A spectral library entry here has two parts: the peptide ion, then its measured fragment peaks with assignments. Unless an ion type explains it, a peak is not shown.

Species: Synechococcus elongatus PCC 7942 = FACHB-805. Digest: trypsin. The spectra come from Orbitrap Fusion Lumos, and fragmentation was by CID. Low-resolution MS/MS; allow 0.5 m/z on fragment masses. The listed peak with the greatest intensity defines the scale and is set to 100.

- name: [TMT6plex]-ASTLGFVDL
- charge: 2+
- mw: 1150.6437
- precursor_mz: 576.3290
(229.07, 4.8) y2-H2O
(247.06, 32.2) y2
(346.21, 35.0) y3
(475.36, 6.3) y4-H2O
(489.35, 12.2) b3
(493.42, 7.6) y4
(550.34, 9.1) y5
(567.17, 70.0) precursor-H2O++
(602.39, 25.9) b4
(659.42, 18.5) b5
(663.49, 7.9) y6
(806.52, 100.0) b6
(807.50, 19.2) b6 isotope
(905.53, 81.1) b7
(906.50, 14.4) b7 isotope
(1020.59, 21.1) b8
Estimated confidence: confident